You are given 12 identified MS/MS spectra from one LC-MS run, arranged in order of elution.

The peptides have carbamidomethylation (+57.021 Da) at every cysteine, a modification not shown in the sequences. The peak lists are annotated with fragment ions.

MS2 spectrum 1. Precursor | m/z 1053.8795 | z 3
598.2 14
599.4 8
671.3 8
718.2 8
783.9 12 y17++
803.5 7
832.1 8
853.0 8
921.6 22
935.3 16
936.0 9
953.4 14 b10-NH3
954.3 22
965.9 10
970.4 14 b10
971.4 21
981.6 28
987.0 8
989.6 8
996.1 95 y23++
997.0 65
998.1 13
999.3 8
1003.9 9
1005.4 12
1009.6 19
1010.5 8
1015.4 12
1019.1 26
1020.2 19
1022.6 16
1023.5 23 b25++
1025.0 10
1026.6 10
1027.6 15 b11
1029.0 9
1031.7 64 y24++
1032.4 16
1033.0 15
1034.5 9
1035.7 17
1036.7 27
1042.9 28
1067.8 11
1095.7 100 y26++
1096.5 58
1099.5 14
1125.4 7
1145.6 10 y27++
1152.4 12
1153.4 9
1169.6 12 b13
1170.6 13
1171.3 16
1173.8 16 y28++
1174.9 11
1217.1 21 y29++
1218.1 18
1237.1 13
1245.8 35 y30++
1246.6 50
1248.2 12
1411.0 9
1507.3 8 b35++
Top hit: DLITNIGSGVGAAPAAGGAPAAAAAAPAAEAAKEEK
Match probability: 90%
Competing matches: nothing close

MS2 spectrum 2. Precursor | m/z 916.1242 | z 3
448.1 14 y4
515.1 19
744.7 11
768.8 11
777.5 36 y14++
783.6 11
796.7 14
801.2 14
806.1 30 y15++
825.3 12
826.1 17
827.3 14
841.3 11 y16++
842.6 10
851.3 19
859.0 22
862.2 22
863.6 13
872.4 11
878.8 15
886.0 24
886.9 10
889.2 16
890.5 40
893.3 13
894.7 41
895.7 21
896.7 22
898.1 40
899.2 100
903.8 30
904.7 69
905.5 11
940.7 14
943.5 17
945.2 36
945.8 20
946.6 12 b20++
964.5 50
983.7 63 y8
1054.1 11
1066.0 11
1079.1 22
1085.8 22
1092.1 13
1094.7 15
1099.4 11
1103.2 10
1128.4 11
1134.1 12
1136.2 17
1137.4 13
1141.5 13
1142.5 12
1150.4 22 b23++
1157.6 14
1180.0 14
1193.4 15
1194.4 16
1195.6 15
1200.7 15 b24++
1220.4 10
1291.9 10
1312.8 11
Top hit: HTGPGVLSMANAGPNTNGSQFFITTVK
Match probability: 90%
Competing matches: nothing close

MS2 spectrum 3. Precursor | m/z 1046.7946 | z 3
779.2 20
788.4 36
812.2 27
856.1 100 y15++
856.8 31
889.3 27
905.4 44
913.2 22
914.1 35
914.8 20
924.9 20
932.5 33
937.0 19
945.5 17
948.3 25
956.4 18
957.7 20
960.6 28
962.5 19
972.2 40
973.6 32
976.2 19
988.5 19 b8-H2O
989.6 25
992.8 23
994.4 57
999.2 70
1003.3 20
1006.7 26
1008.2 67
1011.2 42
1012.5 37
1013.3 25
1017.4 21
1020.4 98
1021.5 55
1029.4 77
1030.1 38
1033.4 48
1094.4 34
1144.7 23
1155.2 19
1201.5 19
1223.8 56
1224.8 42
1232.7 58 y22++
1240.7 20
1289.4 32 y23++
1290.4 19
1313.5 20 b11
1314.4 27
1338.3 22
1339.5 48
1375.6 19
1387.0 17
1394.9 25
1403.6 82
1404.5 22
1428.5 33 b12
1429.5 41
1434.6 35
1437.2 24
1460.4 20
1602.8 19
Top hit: FWEVISDEHGIDPNGCYSGDSDLQLER
Match probability: 90%
Competing matches: nothing close

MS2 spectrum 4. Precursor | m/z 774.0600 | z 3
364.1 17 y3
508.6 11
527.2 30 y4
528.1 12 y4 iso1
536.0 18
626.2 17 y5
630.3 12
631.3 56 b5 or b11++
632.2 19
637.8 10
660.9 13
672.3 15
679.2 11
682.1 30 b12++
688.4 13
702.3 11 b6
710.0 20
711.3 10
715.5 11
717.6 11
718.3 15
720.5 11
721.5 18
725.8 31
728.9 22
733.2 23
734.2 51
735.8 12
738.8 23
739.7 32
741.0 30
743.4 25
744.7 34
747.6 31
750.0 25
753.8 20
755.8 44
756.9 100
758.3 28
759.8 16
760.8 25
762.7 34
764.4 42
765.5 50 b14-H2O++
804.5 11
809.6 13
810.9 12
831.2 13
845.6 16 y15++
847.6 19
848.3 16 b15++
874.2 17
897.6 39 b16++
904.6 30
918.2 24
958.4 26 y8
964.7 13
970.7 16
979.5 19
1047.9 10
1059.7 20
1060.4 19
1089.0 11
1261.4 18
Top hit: KELFIAPEGLYTGQFVYCGK
Match probability: 90%
Competing matches: nothing close

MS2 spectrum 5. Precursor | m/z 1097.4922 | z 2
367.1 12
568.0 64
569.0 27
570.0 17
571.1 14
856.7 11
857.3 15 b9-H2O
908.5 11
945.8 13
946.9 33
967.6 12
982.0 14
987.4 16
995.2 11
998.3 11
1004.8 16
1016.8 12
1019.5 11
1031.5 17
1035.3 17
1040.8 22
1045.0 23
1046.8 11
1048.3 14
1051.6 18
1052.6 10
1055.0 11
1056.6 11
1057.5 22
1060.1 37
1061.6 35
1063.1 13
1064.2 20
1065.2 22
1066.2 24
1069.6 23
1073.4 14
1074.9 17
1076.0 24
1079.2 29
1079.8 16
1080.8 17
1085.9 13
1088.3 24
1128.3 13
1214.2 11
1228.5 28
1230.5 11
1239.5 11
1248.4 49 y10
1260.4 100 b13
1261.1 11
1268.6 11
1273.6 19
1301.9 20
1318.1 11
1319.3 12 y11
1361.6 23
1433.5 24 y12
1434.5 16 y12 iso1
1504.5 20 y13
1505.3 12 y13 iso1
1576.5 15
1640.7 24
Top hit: DFGGTVLANACGPCIGQWDR
Match probability: 90%
Competing matches: nothing close

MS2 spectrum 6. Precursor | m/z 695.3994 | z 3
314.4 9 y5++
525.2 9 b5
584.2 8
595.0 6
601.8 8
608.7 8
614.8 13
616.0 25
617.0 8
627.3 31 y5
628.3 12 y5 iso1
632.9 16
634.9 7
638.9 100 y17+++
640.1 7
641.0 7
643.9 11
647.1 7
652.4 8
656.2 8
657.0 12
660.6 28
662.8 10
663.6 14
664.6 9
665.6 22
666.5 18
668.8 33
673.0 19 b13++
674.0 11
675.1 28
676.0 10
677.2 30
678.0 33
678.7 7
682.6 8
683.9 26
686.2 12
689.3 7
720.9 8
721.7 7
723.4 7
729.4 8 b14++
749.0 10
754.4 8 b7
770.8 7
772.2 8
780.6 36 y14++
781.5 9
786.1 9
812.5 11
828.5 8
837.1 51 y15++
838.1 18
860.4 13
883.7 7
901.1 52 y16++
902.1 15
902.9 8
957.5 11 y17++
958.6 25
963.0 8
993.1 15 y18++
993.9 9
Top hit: VAIQLNDTHPALAIPELLR
Match probability: 99%
Competing matches: nothing close

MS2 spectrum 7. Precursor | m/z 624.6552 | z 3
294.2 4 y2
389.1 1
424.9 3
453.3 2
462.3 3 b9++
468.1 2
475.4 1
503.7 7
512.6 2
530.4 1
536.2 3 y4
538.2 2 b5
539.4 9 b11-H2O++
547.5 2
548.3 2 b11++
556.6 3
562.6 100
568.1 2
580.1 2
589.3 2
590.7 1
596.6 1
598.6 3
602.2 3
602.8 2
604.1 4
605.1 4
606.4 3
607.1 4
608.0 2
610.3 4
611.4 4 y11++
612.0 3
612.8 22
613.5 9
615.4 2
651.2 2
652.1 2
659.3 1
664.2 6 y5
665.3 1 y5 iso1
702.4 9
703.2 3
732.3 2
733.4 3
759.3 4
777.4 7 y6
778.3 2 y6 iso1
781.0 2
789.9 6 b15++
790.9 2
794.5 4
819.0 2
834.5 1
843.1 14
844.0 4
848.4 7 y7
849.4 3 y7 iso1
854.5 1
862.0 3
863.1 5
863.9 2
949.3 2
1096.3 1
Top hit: MSATFIGNTTAIQELFK
Match probability: 90%
Competing matches: nothing close

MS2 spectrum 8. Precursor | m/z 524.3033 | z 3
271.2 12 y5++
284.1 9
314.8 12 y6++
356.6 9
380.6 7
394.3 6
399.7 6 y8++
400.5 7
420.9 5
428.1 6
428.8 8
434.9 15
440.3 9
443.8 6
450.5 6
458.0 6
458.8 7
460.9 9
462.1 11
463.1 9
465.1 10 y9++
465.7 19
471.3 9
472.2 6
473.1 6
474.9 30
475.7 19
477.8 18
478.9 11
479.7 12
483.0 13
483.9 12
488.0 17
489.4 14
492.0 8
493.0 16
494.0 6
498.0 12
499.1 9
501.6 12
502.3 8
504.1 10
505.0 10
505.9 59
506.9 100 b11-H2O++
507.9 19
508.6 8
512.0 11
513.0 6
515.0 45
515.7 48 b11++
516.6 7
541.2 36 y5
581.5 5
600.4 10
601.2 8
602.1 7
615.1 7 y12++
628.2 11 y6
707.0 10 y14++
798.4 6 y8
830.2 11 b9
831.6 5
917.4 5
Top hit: SALASVIMGLSPIVGR
Match probability: 90%
Competing matches: nothing close

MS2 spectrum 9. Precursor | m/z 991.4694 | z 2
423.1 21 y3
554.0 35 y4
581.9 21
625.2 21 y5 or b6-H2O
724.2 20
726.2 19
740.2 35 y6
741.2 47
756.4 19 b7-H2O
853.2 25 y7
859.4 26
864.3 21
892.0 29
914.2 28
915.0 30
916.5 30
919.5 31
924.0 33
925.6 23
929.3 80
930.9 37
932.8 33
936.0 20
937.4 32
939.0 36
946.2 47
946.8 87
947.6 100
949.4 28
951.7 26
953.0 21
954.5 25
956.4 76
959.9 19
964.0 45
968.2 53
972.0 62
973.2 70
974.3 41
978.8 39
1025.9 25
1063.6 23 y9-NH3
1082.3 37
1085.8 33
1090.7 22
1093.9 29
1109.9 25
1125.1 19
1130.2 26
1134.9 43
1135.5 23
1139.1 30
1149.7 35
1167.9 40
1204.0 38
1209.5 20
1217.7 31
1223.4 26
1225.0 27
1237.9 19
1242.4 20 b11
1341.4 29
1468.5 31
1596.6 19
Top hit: SLDAQQMQQVLDAMFEK
Match probability: 90%
Competing matches: nothing close

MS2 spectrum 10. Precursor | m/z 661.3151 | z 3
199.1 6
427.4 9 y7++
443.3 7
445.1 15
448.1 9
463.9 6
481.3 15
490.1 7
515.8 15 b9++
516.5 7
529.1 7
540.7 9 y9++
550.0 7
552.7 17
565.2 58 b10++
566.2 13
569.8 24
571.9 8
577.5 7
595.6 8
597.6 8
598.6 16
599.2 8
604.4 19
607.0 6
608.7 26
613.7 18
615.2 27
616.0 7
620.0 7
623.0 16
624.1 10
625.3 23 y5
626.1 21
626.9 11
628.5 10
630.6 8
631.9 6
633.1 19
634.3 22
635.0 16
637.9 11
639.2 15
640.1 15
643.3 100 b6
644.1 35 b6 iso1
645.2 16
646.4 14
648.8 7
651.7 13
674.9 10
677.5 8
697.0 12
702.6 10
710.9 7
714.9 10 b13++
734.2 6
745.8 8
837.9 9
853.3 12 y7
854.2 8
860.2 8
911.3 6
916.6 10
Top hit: SLDAQQMQQVLDAMFEK
Match probability: 90%
Competing matches: nothing close

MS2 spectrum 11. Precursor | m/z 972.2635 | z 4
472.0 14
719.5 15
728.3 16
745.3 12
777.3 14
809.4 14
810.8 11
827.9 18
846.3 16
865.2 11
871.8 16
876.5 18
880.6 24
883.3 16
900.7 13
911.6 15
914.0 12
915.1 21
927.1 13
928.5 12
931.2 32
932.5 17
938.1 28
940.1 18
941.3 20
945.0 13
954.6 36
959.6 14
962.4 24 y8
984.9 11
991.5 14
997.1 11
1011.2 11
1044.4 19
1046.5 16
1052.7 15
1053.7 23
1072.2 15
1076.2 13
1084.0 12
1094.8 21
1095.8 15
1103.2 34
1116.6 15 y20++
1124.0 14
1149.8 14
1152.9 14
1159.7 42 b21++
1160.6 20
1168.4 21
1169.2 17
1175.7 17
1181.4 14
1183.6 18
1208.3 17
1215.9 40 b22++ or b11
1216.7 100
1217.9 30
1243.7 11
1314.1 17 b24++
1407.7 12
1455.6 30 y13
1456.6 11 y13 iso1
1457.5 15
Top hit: LLIVLDPAQDHQPITEASYVNIPVIALCNTDSPLR
Match probability: 90%
Competing matches: nothing close

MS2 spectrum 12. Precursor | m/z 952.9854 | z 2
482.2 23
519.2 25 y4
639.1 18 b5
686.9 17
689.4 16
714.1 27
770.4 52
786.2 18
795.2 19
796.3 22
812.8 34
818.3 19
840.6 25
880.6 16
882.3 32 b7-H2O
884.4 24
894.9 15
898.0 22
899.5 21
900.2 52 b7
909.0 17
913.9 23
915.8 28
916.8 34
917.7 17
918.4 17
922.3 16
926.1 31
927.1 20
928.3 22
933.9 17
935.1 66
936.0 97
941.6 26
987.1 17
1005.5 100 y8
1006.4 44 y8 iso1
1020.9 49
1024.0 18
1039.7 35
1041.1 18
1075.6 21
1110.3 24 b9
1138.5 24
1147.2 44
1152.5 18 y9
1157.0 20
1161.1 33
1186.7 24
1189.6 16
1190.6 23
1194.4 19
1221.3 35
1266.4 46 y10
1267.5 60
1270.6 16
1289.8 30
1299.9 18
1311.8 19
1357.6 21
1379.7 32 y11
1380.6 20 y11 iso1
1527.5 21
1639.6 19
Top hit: YSQFINFPIYLWASR
Match probability: 90%
Competing matches: nothing close

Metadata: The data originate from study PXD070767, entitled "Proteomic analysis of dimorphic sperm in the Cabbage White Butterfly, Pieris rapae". Biological source: Pieris rapae rapae. Conditions of this sample: health: wild-caught adult male. The proteins underwent trypsin digestion. Fragmentation was carried out by CID, with Orbitrap Fusion Lumos as the instrument. The fragment scans are low resolution (about ±0.5 m/z).